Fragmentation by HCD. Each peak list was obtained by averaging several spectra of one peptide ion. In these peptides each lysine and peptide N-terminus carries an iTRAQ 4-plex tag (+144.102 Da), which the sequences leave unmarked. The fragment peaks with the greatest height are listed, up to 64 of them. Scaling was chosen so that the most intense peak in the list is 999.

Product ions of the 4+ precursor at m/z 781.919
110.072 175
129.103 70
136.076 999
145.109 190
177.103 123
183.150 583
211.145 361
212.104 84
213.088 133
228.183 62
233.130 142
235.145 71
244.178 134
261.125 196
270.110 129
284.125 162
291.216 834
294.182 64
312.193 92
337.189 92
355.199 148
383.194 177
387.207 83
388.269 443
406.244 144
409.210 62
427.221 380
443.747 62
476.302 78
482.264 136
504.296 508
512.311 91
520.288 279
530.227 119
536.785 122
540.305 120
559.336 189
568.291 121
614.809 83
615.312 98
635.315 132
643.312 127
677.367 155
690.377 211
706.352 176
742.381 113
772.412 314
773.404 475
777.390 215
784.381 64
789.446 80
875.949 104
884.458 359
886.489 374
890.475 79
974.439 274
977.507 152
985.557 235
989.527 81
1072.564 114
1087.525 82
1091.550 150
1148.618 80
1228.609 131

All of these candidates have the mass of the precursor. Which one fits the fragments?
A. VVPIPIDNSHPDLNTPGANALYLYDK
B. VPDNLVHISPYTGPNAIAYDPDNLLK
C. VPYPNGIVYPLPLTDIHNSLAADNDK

Choice C, VPYPNGIVYPLPLTDIHNSLAADNDK.

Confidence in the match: firm, 99%
Explained peaks: 291.216: y1; 406.244: y2; 520.288: y3; 635.315: y4; 706.352: y5; 777.390: y6; 890.475: y7; 977.507: y8; 1091.550: y9; 1228.609: y10; 614.809: y10++; 884.458: y15++; 989.527: y17++; 244.178: b1; 504.296: b3; 772.412: b6; 875.949: y15-NH3++; 476.302: a3; 183.150: internal-PL-CO; 211.145: internal-PL; 212.104: internal-PN; 233.130: internal-PY-CO; 261.125: internal-PY; 294.182: internal-PLT-H2O; 312.193: internal-PLT; 427.221: internal-PLTD; 540.305: internal-PLTDI; 677.367: internal-PLTDIH; 110.072: immonium H; 136.076: immonium Y; 145.109: intact tag; 615.312: y10++ 13C